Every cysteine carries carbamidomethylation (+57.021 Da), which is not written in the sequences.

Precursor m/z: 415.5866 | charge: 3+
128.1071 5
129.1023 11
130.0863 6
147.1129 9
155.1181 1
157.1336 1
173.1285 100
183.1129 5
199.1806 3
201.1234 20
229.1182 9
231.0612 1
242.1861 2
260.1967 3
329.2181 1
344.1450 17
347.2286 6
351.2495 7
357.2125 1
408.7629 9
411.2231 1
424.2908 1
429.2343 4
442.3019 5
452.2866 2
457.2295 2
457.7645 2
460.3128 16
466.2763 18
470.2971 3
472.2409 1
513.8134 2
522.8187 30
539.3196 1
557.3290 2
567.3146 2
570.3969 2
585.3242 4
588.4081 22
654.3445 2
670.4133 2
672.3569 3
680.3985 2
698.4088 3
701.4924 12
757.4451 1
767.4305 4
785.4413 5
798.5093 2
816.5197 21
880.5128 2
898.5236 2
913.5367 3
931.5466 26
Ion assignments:
y1-H2O	129.1023
y1-NH3	130.0863
y1	147.1129
a2	173.1285
b2-H2O	183.1129
b2	201.1234
internal LD	229.1182
internal DD	231.0612
y2-H2O	242.1861
y2	260.1967
y3-H2O	329.2181
internal LDD	344.1450
y3	347.2286
y6(2+)	351.2495
internal DIK	357.2125
y7(2+)	408.7629
b4-H2O	411.2231
b4	429.2343
y4-H2O	442.3019
internal ILDD	457.2295
y8-NH3(2+)	457.7645
y4	460.3128
y8(2+)	466.2763
internal DIKL	470.2971
internal DDIK	472.2409
y9-H2O(2+)	513.8134
y9(2+)	522.8187
y5-H2O	570.3969
y5	588.4081
y6	701.4924
a7	757.4451
b7-H2O	767.4305
b7	785.4413
y7-H2O	798.5093
y7	816.5197
b8-H2O	880.5128
b8	898.5236
y8-H2O	913.5367
y8	931.5466
What it could be: {"SILDDIKLSLK": "99%"}
Mods: none; Chemical formula: C56H101N13O18; Precursor mass error: -0.6 ppm; Matched intensity: 92%; Cleavages seen: 9 of 10; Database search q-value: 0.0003; Protein's organism: Saccharomyces cerevisiae; Stretches of unproven order: S1-I2

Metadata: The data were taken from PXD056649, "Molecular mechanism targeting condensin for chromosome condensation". The sample was taken from Saccharomyces cerevisiae. Sample details: material: recombinant full-length Sgo1 with condensin holo-complex; treatment: BS3 crosslinking; extract: gel band, GluC then trypsin digest. The digesting enzyme was trypsin. Spectrometer: Orbitrap Fusion Lumos.